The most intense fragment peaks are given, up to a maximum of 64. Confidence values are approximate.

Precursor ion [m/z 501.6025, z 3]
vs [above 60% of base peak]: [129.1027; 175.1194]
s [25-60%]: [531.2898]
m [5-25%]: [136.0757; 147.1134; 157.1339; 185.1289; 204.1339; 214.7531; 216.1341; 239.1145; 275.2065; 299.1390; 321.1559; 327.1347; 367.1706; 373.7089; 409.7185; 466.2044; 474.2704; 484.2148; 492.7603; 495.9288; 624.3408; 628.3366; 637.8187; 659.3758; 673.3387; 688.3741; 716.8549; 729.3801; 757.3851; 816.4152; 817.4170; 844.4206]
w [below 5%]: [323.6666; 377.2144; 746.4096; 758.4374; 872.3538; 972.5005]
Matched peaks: 175.12 is y1, 373.71 is y7++, 377.21 is y3, 474.27 is y4, 495.93 is prec-NH3+++, 531.29 is y5, 628.34 is b5, 659.38 is y6, 729.38 is y7-NH3, 746.41 is y7, 757.39 is b6, 844.42 is b7, 972.50 is b8
Ranked matches:
- IRTEQESKGPTTR (confident, 99%)
PTMs: none
Calculated monoisotopic mass: 1501.7849 Da
Bonds covered: 7 of 12
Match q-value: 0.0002
Neutral mass: 1501.786 Da

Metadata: The analysed material came from Mus musculus. Sample details: material: nuclear extract; extract: GFP-trap immunoprecipitate. The digest was prepared with trypsin. Fragmentation: HCD; instrument: Q Exactive HF-X.